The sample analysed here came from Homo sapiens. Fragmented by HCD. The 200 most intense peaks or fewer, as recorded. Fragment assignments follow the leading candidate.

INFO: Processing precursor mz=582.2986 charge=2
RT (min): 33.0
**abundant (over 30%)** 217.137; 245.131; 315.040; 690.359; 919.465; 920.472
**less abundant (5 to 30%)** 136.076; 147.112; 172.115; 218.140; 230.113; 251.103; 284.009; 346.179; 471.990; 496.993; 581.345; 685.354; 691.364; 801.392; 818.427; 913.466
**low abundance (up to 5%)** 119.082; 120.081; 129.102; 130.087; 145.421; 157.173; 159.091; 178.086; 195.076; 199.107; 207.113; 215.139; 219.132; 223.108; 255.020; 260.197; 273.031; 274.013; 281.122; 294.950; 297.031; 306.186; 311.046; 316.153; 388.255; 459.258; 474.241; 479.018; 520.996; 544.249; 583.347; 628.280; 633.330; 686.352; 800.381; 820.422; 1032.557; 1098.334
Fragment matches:
129.102,y1-H2O
130.087,y1-NH3
147.112,y1
215.139,int(IT)
217.137,a2
218.140,a2 13C
230.113,int(TQ)
245.131,b2
260.197,y2
346.179,b3
388.255,y3
474.241,b4
628.280,b6-NH3
690.359,y6
691.364,y6 13C
801.392,y7-NH3
919.465,y8
920.472,y8 13C
1032.557,y9
Interpretation: MITQGNMQLK (confident)
Mass error: -1.0 ppm; Matched intensity: 59%